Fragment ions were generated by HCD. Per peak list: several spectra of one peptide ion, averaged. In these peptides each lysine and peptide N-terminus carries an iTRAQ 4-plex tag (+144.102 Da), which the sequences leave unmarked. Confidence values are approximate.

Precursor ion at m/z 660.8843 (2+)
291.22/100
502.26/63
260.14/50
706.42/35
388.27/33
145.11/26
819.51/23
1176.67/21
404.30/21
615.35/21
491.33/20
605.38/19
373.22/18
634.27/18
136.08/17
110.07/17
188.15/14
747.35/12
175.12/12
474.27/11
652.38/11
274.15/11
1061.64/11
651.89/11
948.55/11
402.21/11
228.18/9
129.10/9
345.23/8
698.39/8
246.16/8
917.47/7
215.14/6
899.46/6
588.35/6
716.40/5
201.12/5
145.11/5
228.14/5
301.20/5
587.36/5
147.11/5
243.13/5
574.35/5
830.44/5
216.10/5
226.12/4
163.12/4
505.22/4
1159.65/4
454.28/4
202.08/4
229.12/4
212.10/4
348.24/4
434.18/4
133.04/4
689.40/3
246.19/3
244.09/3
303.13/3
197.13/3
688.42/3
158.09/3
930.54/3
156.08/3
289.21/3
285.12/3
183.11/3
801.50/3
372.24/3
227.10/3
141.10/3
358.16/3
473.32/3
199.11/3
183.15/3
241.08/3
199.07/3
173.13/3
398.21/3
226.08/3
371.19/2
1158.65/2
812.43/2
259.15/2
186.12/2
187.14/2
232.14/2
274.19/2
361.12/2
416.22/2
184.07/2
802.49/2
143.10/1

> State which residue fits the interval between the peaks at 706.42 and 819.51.
The separation is 113.09, consistent with leucine or isoleucine (L/I) at residue mass 113.08.

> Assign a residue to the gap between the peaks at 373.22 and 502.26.
Gap 129.04: glutamate (E), residue mass 129.04.

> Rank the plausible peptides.
DLELTNSIK
How sure: 99%
Lower-ranked matches: none in contention

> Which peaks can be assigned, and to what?
291.22 = y1; 502.26 = b3; 260.14 = b1; 706.42 = y5; 145.11 = whole tag; 819.51 = y6; 404.30 = y2; 615.35 = b4; 491.33 = y3; 605.38 = y4; 373.22 = b2; 474.27 = a3; 652.38 = prec-NH3²⁺; 1061.64 = y8; 651.89 = prec-H2O²⁺; 948.55 = y7; 345.23 = a2; 698.39 = b5-H2O; 917.47 = b7; 215.14 = LT internal; 899.46 = b7-H2O; 588.35 = y4-NH3; 716.40 = b5; 201.12 = SI internal; 587.36 = y4-H2O; 243.13 = LE internal; 830.44 = b6; 216.10 = TN internal; 202.08 = NS internal; 689.40 = y5-NH3; 303.13 = TNS internal; 197.13 = LT-H2O internal; 688.42 = y5-H2O; 930.54 = y7-H2O; 285.12 = TNS-H2O internal; 183.11 = SI-H2O internal; 801.50 = y6-H2O; 473.32 = y3-H2O; 173.13 = SI-CO internal; 812.43 = b6-H2O; 187.14 = LT-CO internal; 232.14 = a1; 274.19 = y1-NH3; 416.22 = LTNS internal; 184.07 = NS-H2O internal; 802.49 = y6-NH3

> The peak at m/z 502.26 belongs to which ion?
That's b3 at m/z 502.26, in other words the first 3 residues (DLE), charge 1+.

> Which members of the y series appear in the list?
y1, y2, y3, y4, y5, y6, y7 and y8.

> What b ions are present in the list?
b1, b2, b3, b4, b5, b6 and b7.